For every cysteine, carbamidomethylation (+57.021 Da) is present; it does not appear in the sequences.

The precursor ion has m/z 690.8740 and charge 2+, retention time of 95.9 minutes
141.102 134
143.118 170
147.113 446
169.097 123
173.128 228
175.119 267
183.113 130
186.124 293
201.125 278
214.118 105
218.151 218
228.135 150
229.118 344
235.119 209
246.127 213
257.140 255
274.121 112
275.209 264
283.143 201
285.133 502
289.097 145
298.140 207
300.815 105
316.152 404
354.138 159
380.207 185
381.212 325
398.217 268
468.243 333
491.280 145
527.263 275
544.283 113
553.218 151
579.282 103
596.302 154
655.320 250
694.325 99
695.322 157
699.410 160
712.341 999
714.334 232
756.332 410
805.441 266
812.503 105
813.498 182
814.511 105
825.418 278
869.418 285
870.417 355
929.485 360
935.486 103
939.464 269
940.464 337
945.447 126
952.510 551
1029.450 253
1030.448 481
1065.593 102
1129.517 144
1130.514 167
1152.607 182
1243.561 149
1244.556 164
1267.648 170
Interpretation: IDSLFNTVTDKK
Probability: 99%
Other candidates: none close
Mods: none; Molecular formula: C61H101N15O21; Error: +2.8 ppm; Intensity explained: 24%; Precursor neutral mass: 1379.733 Da
Explained peaks: {"952.51": "y8", "147.11": "y1", "316.15": "b3", "229.12": "b2", "468.24": "y8-NH3^2", "201.13": "a2", "805.44": "y7", "275.21": "y2", "298.14": "b3-H2O", "1267.65": "y11", "491.28": "y4", "935.49": "y8-NH3", "1065.59": "y9"}

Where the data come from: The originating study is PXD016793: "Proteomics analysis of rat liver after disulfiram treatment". The sample was taken from Rattus norvegicus. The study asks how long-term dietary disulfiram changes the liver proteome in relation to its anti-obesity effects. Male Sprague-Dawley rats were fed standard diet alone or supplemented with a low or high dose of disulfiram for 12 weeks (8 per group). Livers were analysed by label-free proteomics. Sample conditions: strain: Sprague-Dawley; material: liver; treatment: none (standard diet alone); dose: 0 mg/kg body weight; medium: standard diet; time: 12 weeks. Enzyme: trypsin. Spectra were recorded on Q Exactive using HCD fragmentation.